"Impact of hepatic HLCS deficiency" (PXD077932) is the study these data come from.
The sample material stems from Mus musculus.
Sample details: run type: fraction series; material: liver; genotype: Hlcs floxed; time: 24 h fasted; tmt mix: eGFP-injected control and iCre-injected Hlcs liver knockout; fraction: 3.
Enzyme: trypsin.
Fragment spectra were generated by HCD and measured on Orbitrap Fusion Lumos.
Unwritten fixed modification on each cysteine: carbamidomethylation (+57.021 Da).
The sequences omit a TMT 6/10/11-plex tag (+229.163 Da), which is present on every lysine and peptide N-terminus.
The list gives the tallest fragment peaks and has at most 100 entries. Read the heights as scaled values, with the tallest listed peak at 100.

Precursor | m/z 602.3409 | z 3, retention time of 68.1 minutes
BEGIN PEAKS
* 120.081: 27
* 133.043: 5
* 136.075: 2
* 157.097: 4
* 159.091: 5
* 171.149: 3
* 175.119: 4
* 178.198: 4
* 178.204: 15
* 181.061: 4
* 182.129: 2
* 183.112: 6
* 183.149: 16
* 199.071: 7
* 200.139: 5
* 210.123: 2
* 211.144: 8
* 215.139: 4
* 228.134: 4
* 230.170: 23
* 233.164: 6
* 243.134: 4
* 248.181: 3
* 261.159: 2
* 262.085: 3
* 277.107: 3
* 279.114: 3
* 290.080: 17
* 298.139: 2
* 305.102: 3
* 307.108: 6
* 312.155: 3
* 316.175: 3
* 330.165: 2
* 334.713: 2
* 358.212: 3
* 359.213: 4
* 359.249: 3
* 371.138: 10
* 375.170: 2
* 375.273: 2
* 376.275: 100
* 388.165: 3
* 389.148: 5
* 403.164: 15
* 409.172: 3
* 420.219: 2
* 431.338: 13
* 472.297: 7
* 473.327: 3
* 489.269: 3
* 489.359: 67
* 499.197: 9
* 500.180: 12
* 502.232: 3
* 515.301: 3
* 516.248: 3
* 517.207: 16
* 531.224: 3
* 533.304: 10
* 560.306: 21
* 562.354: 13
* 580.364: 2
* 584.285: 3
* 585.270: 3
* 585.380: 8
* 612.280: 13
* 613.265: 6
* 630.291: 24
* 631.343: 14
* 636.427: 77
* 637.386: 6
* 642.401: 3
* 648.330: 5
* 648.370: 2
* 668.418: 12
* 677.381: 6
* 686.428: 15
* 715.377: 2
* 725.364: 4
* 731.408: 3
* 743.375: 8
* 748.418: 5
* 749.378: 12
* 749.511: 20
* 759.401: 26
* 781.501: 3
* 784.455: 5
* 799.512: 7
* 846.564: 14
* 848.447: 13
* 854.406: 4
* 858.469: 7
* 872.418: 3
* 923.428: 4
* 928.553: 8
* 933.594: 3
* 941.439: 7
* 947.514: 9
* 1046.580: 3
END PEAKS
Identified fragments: y1 +K = 376.275; y2 +W = 562.354; y3 +D = 677.381; y4 +A = 748.418; b1 +E = 359.213; b2 +L = 472.297; b3 +L = 585.380; b4 +T = 686.428; b5 +L = 799.512; b6 +E = 928.553; y1-NH3 = 359.249; b4-H2O = 668.418; b5-H2O = 781.501; imm. W = 159.091; intact tag = 230.170
Candidates:
#1 ELLTLEEADWK (confidence 99%)
Elemental formula: C77[13C]8H135N15[15N]2O25
Monoisotopic mass: 1804.0024 Da
Mass error: -0.9 ppm
Protein: Phosphatidylinositol-glycan-specific phospholipase D (Gpld1, O70362)
Organism: Mus musculus
Observed mass: 1804.001 Da